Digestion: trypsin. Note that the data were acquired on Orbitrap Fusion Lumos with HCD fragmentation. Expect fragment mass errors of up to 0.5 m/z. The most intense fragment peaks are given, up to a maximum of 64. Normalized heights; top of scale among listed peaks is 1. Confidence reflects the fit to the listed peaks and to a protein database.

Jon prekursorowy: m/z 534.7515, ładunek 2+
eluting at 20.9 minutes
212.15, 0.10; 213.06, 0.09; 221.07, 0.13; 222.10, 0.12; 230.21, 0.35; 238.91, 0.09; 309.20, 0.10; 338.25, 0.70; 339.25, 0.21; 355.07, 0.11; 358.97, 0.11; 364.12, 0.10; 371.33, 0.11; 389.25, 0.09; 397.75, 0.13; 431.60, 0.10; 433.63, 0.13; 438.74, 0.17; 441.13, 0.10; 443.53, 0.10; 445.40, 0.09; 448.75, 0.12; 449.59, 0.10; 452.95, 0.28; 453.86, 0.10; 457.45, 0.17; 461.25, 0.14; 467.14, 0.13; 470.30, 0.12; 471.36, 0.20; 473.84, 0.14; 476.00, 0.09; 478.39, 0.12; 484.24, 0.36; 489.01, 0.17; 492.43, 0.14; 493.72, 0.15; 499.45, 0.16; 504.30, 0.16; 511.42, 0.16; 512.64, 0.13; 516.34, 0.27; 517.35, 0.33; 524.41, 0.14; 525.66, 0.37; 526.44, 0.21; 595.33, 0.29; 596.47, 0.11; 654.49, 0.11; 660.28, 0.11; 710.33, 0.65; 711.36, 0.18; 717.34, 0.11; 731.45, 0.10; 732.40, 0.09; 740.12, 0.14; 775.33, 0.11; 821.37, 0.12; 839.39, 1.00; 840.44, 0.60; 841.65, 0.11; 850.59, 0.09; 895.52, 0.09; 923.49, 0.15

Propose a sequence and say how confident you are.
TKEDAADYR, firm

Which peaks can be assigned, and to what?
| m/z | ion |
|---|---|
| 839.39 | y7 |
| 338.25 | y2 |
| 710.33 | y6 |
| 840.44 | y7 isotope |
| 525.66 | precursor-H2O++ |
| 484.24 | y8++ |
| 230.21 | b2 |
| 595.33 | y5 |
| 711.36 | y6 isotope |
| 524.41 | y4 |
| 821.37 | y7-H2O |
| 596.47 | y5 isotope |
| 731.45 | b7 |
| 212.15 | b2-H2O |

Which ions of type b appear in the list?
b2 and b7.

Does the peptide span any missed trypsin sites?
1, located after K2.